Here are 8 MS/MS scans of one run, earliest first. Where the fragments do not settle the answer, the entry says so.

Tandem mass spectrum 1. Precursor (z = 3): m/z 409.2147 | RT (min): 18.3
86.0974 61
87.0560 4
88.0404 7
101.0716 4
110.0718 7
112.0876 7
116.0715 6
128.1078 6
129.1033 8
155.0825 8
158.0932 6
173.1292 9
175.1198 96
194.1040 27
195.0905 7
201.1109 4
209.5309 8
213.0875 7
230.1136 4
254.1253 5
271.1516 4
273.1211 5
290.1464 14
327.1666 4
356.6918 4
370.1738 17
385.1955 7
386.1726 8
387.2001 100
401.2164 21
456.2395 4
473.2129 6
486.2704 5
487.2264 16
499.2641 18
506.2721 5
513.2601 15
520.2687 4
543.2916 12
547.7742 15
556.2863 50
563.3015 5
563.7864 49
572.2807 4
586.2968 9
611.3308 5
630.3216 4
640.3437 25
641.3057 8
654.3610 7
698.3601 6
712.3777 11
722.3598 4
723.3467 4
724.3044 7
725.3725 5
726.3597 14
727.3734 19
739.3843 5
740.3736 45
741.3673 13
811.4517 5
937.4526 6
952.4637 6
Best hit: not identified
Measured neutral mass: 1224.622 Da

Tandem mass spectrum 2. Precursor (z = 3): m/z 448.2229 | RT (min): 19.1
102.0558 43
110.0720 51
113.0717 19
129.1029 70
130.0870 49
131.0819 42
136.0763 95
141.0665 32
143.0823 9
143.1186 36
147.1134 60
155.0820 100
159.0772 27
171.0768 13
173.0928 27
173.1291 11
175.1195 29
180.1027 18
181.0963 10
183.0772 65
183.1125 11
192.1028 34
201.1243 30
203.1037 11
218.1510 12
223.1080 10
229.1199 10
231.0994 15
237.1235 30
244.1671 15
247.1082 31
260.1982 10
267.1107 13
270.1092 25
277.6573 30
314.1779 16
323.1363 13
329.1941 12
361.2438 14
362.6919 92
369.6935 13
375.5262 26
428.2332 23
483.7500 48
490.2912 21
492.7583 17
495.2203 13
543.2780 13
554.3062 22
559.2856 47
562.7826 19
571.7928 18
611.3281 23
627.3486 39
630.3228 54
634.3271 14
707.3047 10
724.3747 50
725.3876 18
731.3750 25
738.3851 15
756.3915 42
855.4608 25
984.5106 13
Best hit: EAGTEVEHETLK (confidence 99%)
Calculated monoisotopic mass: 1341.6412 Da
Backbone bonds with an ion: 10 of 11
Measured neutral mass: 1341.647 Da
Assignments:
102.0558 43 a(1)
110.0720 51 immonium H
113.0717 19 unassigned
129.1029 70 y(1)-H2O
130.0870 49 y(1)-NH3
131.0819 42 unassigned
136.0763 95 unassigned
141.0665 32 unassigned
143.0823 9 unassigned
143.1186 36 unassigned
147.1134 60 y(1)
155.0820 100 unassigned
159.0772 27 unassigned
171.0768 13 unassigned
173.0928 27 a(2)
173.1291 11 unassigned
175.1195 29 unassigned
180.1027 18 unassigned
181.0963 10 unassigned
183.0772 65 b(2)-H2O
183.1125 11 unassigned
192.1028 34 unassigned
201.1243 30 unassigned
203.1037 11 unassigned
218.1510 12 unassigned
223.1080 10 unassigned
229.1199 10 unassigned
231.0994 15 unassigned
237.1235 30 unassigned
244.1671 15 unassigned
247.1082 31 unassigned
260.1982 10 y(2)
267.1107 13 unassigned
270.1092 25 unassigned
277.6573 30 unassigned
314.1779 16 y(5) 2+
323.1363 13 unassigned
329.1941 12 unassigned
361.2438 14 y(3)
362.6919 92 unassigned
369.6935 13 y(6)-H2O 2+
375.5262 26 unassigned
428.2332 23 y(7) 2+
483.7500 48 y(8)-H2O 2+
490.2912 21 y(4)
492.7583 17 y(8) 2+
495.2203 13 internal-EVEH
543.2780 13 y(9) 2+
554.3062 22 unassigned
559.2856 47 unassigned
562.7826 19 y(10)-H2O 2+
571.7928 18 y(10) 2+
611.3281 23 unassigned
627.3486 39 y(5)
630.3228 54 unassigned
634.3271 14 unassigned
707.3047 10 unassigned
724.3747 50 unassigned
725.3876 18 unassigned
731.3750 25 unassigned
738.3851 15 y(6)-H2O
756.3915 42 y(6)
855.4608 25 y(7)
984.5106 13 y(8)

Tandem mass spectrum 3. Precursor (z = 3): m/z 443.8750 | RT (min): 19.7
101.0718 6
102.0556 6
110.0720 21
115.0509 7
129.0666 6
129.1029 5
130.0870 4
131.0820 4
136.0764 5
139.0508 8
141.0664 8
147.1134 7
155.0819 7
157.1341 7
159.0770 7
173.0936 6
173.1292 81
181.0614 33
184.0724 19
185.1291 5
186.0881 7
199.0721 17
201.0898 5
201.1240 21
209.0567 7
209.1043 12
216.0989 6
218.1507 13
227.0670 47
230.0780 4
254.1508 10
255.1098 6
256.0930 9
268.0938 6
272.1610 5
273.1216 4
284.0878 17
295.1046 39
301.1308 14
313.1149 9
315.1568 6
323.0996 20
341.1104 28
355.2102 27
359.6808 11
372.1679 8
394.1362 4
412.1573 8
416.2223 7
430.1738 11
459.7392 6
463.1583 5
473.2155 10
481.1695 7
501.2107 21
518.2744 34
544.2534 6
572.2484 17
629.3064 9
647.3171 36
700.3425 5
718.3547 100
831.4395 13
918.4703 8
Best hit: ED[-18.0106]GGASLAEYHAK (confidence 65%); else E[-18.0106]DGGASLAEYHAK (confidence 20%)
The peaks do not settle the modification site.
Measured neutral mass: 1328.603 Da
Assignments (top candidate):
101.0718 6 internal-GA-CO
102.0556 6 a(1)
110.0720 21 immonium H
115.0509 7 internal-GG
129.0666 6 internal-GA
129.1029 5 y(1)-H2O
130.0870 4 y(1)-NH3
131.0820 4 internal-AS-CO
136.0764 5 immonium Y
139.0508 8 unassigned
141.0664 8 internal-AS-H2O
147.1134 7 y(1)
155.0819 7 unassigned
157.1341 7 internal-LA-CO
159.0770 7 internal-AS
173.0936 6 internal-AE-CO
173.1292 81 unassigned
181.0614 33 unassigned
184.0724 19 unassigned
185.1291 5 internal-LA
186.0881 7 internal-GGA
199.0721 17 a(2)
201.0898 5 internal-AE
201.1240 21 y(2)-NH3
209.0567 7 b(2)-H2O
209.1043 12 internal-HA
216.0989 6 internal-GAS
218.1507 13 y(2)
227.0670 47 b(2)
230.0780 4 unassigned
254.1508 10 internal-ASL-H2O
255.1098 6 unassigned
256.0930 9 a(3)
268.0938 6 unassigned
272.1610 5 internal-ASL
273.1216 4 internal-GGAS
284.0878 17 b(3)
295.1046 39 unassigned
301.1308 14 internal-YH
313.1149 9 a(4)
315.1568 6 y(5)-H2O 2+
323.0996 20 b(4)-H2O
341.1104 28 b(4)
355.2102 27 y(3)
359.6808 11 y(6) 2+
372.1679 8 internal-YHA
394.1362 4 b(5)-H2O
412.1573 8 unassigned
416.2223 7 y(7) 2+
430.1738 11 internal-EYH
459.7392 6 y(8) 2+
463.1583 5 unassigned
473.2155 10 unassigned
481.1695 7 b(6)-H2O
501.2107 21 internal-AEYH
518.2744 34 y(4)
544.2534 6 unassigned
572.2484 17 unassigned
629.3064 9 y(5)-H2O
647.3171 36 y(5)
700.3425 5 y(6)-H2O
718.3547 100 y(6)
831.4395 13 y(7)
918.4703 8 y(8)

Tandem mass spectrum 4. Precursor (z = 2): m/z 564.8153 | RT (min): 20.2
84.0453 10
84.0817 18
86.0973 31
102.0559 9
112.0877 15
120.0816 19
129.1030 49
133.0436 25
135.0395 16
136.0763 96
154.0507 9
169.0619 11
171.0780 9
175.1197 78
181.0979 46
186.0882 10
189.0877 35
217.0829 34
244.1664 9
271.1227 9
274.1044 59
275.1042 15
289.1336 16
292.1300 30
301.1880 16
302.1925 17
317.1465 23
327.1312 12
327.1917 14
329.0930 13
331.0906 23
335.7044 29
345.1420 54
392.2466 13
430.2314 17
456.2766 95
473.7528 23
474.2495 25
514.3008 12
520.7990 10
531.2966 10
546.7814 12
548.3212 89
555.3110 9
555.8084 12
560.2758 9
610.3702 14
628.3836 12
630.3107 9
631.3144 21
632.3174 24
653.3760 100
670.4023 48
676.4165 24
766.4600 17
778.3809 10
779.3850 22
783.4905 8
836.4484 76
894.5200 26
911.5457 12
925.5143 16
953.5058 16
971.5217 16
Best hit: SEGALPLRER with an M+1 precursor (confidence 99%)
Calculated monoisotopic mass: 1126.6095 Da
Backbone bonds with an ion: 6 of 9
Measured neutral mass: 1127.616 Da (M+1 peak)
Assignments:
84.0453 10 immonium E-H2O
84.0817 18 unassigned
86.0973 31 immonium L/I
102.0559 9 immonium E
112.0877 15 immonium R-NH3
120.0816 19 unassigned
129.1030 49 unassigned
133.0436 25 unassigned
135.0395 16 unassigned
136.0763 96 unassigned
154.0507 9 unassigned
169.0619 11 unassigned
171.0780 9 unassigned
175.1197 78 y(1)
181.0979 46 unassigned
186.0882 10 unassigned
189.0877 35 a(2)
217.0829 34 b(2)
244.1664 9 unassigned
271.1227 9 unassigned
274.1044 59 b(3)
275.1042 15 unassigned
289.1336 16 unassigned
292.1300 30 unassigned
301.1880 16 unassigned
302.1925 17 unassigned
317.1465 23 a(4)
327.1312 12 b(4)-H2O
327.1917 14 y(5)-NH3 2+
329.0930 13 unassigned
331.0906 23 unassigned
335.7044 29 y(5) 2+
345.1420 54 b(4)
392.2466 13 y(6) 2+
430.2314 17 unassigned
456.2766 95 y(8) 2+
473.7528 23 unassigned
474.2495 25 unassigned
514.3008 12 unassigned
520.7990 10 y(9) 2+
531.2966 10 unassigned
546.7814 12 unassigned
548.3212 89 unassigned
555.3110 9 p-H2O 2+
555.8084 12 p-H2O 2+ M+1
560.2758 9 unassigned
610.3702 14 unassigned
628.3836 12 unassigned
630.3107 9 unassigned
631.3144 21 unassigned
632.3174 24 unassigned
653.3760 100 y(5)-NH3
670.4023 48 y(5)
676.4165 24 unassigned
766.4600 17 y(6)-NH3
778.3809 10 unassigned
779.3850 22 unassigned
783.4905 8 y(6)
836.4484 76 unassigned
894.5200 26 y(8)-NH3
911.5457 12 y(8)
925.5143 16 a(9)
953.5058 16 b(9)
971.5217 16 unassigned

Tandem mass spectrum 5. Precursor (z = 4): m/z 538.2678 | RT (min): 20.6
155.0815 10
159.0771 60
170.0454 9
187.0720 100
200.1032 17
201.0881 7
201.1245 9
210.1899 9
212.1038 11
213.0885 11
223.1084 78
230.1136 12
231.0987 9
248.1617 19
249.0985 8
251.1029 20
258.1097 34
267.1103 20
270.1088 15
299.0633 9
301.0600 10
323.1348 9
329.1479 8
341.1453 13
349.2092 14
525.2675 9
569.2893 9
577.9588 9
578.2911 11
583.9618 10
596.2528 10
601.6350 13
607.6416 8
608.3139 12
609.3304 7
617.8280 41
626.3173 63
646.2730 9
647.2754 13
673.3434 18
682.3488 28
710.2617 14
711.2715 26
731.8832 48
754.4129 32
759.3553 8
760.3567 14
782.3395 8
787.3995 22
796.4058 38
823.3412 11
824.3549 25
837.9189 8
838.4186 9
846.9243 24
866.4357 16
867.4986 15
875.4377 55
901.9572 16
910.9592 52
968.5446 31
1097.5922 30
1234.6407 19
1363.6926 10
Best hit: AAGEAGTEVEHETLKGGYTTK with an M+1 precursor (confidence 99%)
Calculated monoisotopic mass: 2148.0335 Da
Backbone bonds with an ion: 15 of 20
Measured neutral mass: 2149.042 Da (M+1 peak)
Assignments:
155.0815 10 unassigned
159.0771 60 internal-GT
170.0454 9 unassigned
187.0720 100 internal-GE
200.1032 17 b(3)
201.0881 7 internal-EA
201.1245 9 unassigned
210.1899 9 unassigned
212.1038 11 internal-AGT-H2O
213.0885 11 internal-TE-H2O
223.1084 78 unassigned
230.1136 12 internal-AGT
231.0987 9 internal-TE
248.1617 19 y(2)
249.0985 8 internal-EH-H2O
251.1029 20 unassigned
258.1097 34 internal-AGE
267.1103 20 internal-EH
270.1088 15 unassigned
299.0633 9 unassigned
301.0600 10 unassigned
323.1348 9 unassigned
329.1479 8 b(4)
341.1453 13 unassigned
349.2092 14 y(3)
525.2675 9 unassigned
569.2893 9 unassigned
577.9588 9 unassigned
578.2911 11 unassigned
583.9618 10 y(16) 3+
596.2528 10 unassigned
601.6350 13 unassigned
607.6416 8 y(17) 3+
608.3139 12 unassigned
609.3304 7 unassigned
617.8280 41 y(11) 2+
626.3173 63 y(6)
646.2730 9 unassigned
647.2754 13 unassigned
673.3434 18 y(12)-H2O 2+
682.3488 28 y(12) 2+
710.2617 14 unassigned
711.2715 26 unassigned
731.8832 48 y(13) 2+
754.4129 32 y(7)
759.3553 8 unassigned
760.3567 14 unassigned
782.3395 8 unassigned
787.3995 22 y(14)-H2O 2+
796.4058 38 y(14) 2+
823.3412 11 unassigned
824.3549 25 unassigned
837.9189 8 y(15)-H2O 2+
838.4186 9 y(15)-NH3 2+
846.9243 24 y(15) 2+
866.4357 16 y(16)-H2O 2+
867.4986 15 y(8)
875.4377 55 y(16) 2+
901.9572 16 y(17)-H2O 2+
910.9592 52 y(17) 2+
968.5446 31 y(9)
1097.5922 30 y(10)
1234.6407 19 y(11)
1363.6926 10 y(12)

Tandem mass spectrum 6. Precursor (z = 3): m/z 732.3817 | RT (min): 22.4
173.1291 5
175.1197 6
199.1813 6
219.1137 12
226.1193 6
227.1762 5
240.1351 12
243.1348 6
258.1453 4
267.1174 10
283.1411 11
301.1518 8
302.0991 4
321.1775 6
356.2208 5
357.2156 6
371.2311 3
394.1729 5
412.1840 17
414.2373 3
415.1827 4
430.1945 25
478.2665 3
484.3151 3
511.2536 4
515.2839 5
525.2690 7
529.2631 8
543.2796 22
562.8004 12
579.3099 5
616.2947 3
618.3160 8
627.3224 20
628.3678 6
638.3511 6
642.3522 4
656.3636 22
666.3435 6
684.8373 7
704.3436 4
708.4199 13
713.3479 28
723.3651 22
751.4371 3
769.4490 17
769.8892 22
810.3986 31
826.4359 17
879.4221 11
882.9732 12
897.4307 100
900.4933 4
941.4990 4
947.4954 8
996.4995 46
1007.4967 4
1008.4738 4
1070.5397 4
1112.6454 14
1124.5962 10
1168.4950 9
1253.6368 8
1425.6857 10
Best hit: GDKELLIGN[+0.9840]EKVSSGSTTTTR with an M+1 precursor (confidence 90%)
Calculated monoisotopic mass: 2193.1125 Da
Backbone bonds with an ion: 16 of 20
Measured neutral mass: 2194.123 Da (M+1 peak)
Assignments:
173.1291 5 unassigned
175.1197 6 y(1)
199.1813 6 internal-LL-CO
219.1137 12 unassigned
226.1193 6 unassigned
227.1762 5 internal-LL
240.1351 12 internal-KE-H2O
243.1348 6 internal-EL
258.1453 4 internal-KE
267.1174 10 unassigned
283.1411 11 b(3)-H2O
301.1518 8 b(3)
302.0991 4 internal-GN[+0.9840]E
321.1775 6 unassigned
356.2208 5 internal-ELL
357.2156 6 internal-EKV
371.2311 3 internal-KEL
394.1729 5 unassigned
412.1840 17 b(4)-H2O
414.2373 3 unassigned
415.1827 4 internal-IGN[+0.9840]E
430.1945 25 b(4)
478.2665 3 y(4)
484.3151 3 internal-KELL
511.2536 4 unassigned
515.2839 5 a(5)
525.2690 7 b(5)-H2O
529.2631 8 unassigned
543.2796 22 b(5)
562.8004 12 y(11) 2+
579.3099 5 y(5)
616.2947 3 unassigned
618.3160 8 y(12)-H2O 2+
627.3224 20 y(12) 2+
628.3678 6 a(6)
638.3511 6 b(6)-H2O
642.3522 4 unassigned
656.3636 22 b(6)
666.3435 6 y(6)
684.8373 7 y(13) 2+
704.3436 4 y(14)-H2O 2+
708.4199 13 unassigned
713.3479 28 y(14) 2+
723.3651 22 y(7)
751.4371 3 b(7)-H2O
769.4490 17 b(7)
769.8892 22 y(15) 2+
810.3986 31 y(8)
826.4359 17 y(16) 2+
879.4221 11 y(9)-H2O
882.9732 12 y(17) 2+
897.4307 100 y(9)
900.4933 4 unassigned
941.4990 4 b(9)
947.4954 8 y(18) 2+
996.4995 46 y(10)
1007.4967 4 unassigned
1008.4738 4 unassigned
1070.5397 4 b(10)
1112.6454 14 unassigned
1124.5962 10 y(11)
1168.4950 9 unassigned
1253.6368 8 y(12)
1425.6857 10 y(14)

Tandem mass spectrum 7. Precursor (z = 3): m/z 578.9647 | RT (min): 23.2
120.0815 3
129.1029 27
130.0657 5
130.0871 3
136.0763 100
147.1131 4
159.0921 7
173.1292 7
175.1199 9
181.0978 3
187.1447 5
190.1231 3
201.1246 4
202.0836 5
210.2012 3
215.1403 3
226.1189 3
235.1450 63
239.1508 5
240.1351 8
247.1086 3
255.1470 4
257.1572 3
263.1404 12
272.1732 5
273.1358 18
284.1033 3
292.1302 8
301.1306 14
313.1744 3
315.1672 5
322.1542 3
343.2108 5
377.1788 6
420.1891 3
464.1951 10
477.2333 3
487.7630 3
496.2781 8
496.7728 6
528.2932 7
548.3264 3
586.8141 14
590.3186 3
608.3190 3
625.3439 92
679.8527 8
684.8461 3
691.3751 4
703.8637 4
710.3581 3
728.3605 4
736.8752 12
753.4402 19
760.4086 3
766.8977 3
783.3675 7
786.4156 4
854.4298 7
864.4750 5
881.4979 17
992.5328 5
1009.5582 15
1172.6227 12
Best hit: YVNWYQQKPGQAPR (confidence 99%)
Calculated monoisotopic mass: 1733.8638 Da
Backbone bonds with an ion: 12 of 13
Measured neutral mass: 1733.872 Da
Assignments:
120.0815 3 unassigned
129.1029 27 unassigned
130.0657 5 unassigned
130.0871 3 unassigned
136.0763 100 immonium Y
147.1131 4 unassigned
159.0921 7 immonium W
173.1292 7 unassigned
175.1199 9 y(1)
181.0978 3 unassigned
187.1447 5 unassigned
190.1231 3 unassigned
201.1246 4 unassigned
202.0836 5 unassigned
210.2012 3 unassigned
215.1403 3 unassigned
226.1189 3 unassigned
235.1450 63 a(2)
239.1508 5 unassigned
240.1351 8 unassigned
247.1086 3 unassigned
255.1470 4 y(2)-NH3
257.1572 3 unassigned
263.1404 12 b(2)
272.1732 5 y(2)
273.1358 18 internal-NW-CO
284.1033 3 unassigned
292.1302 8 internal-YQ
301.1306 14 internal-NW
313.1744 3 y(6) 2+
315.1672 5 unassigned
322.1542 3 unassigned
343.2108 5 y(3)
377.1788 6 unassigned
420.1891 3 internal-YQQ
464.1951 10 internal-NWY
477.2333 3 unassigned
487.7630 3 unassigned
496.2781 8 unassigned
496.7728 6 y(9)-NH3 2+
528.2932 7 y(5)
548.3264 3 unassigned
586.8141 14 y(10) 2+
590.3186 3 unassigned
608.3190 3 y(6)-NH3
625.3439 92 y(6)
679.8527 8 y(11) 2+
684.8461 3 unassigned
691.3751 4 unassigned
703.8637 4 unassigned
710.3581 3 unassigned
728.3605 4 y(12)-NH3 2+
736.8752 12 y(12) 2+
753.4402 19 y(7)
760.4086 3 unassigned
766.8977 3 unassigned
783.3675 7 unassigned
786.4156 4 y(13) 2+
854.4298 7 unassigned
864.4750 5 y(8)-NH3
881.4979 17 y(8)
992.5328 5 y(9)-NH3
1009.5582 15 y(9)
1172.6227 12 y(10)

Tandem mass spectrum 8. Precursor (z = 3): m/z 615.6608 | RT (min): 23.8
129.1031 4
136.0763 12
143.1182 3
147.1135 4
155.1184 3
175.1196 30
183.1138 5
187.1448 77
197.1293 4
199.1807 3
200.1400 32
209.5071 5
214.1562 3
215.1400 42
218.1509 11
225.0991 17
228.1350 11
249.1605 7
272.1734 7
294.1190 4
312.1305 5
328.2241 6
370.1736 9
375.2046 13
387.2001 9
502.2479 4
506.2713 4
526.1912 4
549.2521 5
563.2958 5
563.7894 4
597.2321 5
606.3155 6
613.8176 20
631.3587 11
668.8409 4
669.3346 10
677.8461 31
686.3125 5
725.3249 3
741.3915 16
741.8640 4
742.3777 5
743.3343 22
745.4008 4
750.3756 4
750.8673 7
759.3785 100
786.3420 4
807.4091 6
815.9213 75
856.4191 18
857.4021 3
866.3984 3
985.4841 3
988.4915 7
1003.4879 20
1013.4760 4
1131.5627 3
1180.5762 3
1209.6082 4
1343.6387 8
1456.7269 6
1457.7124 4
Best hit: TLIYDVNT[+27.9949]RPSGIPDR (confidence 35%)
Measured neutral mass: 1843.961 Da
Assignments:
129.1031 4 unassigned
136.0763 12 immonium Y
143.1182 3 unassigned
147.1135 4 unassigned
155.1184 3 unassigned
175.1196 30 y(1)
183.1138 5 unassigned
187.1448 77 a(2)
197.1293 4 b(2)-H2O
199.1807 3 unassigned
200.1400 32 unassigned
209.5071 5 unassigned
214.1562 3 unassigned
215.1400 42 b(2)
218.1509 11 unassigned
225.0991 17 unassigned
228.1350 11 unassigned
249.1605 7 unassigned
272.1734 7 unassigned
294.1190 4 unassigned
312.1305 5 unassigned
328.2241 6 b(3)
370.1736 9 y(3)-NH3
375.2046 13 unassigned
387.2001 9 y(3)
502.2479 4 unassigned
506.2713 4 unassigned
526.1912 4 unassigned
549.2521 5 unassigned
563.2958 5 unassigned
563.7894 4 unassigned
597.2321 5 unassigned
606.3155 6 b(5)
613.8176 20 unassigned
631.3587 11 unassigned
668.8409 4 y(12)-H2O 2+
669.3346 10 y(12)-NH3 2+
677.8461 31 y(12) 2+
686.3125 5 unassigned
725.3249 3 unassigned
741.3915 16 y(7)
741.8640 4 unassigned
742.3777 5 unassigned
743.3343 22 unassigned
745.4008 4 unassigned
750.3756 4 y(13)-H2O 2+
750.8673 7 y(13)-NH3 2+
759.3785 100 y(13) 2+
786.3420 4 unassigned
807.4091 6 y(14)-NH3 2+
815.9213 75 y(14) 2+
856.4191 18 unassigned
857.4021 3 unassigned
866.3984 3 unassigned
985.4841 3 unassigned
988.4915 7 unassigned
1003.4879 20 unassigned
1013.4760 4 unassigned
1131.5627 3 unassigned
1180.5762 3 unassigned
1209.6082 4 unassigned
1343.6387 8 unassigned
1456.7269 6 unassigned
1457.7124 4 unassigned

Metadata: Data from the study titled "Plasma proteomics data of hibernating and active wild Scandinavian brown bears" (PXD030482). Taxon: Ursus arctos arctos. The proteins underwent trypsin digestion. Fragmentation: HCD; instrument: Q Exactive HF.